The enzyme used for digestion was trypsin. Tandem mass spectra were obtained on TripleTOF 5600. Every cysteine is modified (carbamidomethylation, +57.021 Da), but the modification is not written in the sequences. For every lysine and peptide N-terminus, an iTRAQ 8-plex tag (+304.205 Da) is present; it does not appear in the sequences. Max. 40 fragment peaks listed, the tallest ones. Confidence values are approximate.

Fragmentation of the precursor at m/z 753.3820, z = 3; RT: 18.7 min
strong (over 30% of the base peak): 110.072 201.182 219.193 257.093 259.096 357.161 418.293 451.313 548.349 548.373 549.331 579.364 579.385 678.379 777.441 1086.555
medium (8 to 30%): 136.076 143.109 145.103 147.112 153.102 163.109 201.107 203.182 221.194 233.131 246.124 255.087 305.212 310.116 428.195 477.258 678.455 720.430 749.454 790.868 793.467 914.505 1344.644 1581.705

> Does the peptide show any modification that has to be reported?
No, none.

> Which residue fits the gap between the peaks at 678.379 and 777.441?
The distance between the peaks is 99.062, which fits the residue mass of valine (V), 99.068.

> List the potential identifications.
LMEVHGDYSEDVGAK 99%

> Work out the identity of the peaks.
451.31 [y1+]; 579.39 [y3+]; 678.46 [y4+]; 793.47 [y5+]; 1344.64 [y10+]; 418.29 [b1+]; 549.33 [b2+]; 678.38 [b3+]; 777.44 [b4+]; 914.51 [b5+]; 1086.56 [b7+]; 790.87 [b11++]; 477.26 [b6-H2O++]; 749.45 [a4+]; 310.12 [int HGD]; 110.07 [immonium H]; 136.08 [immonium Y]; 305.21 [tag ion]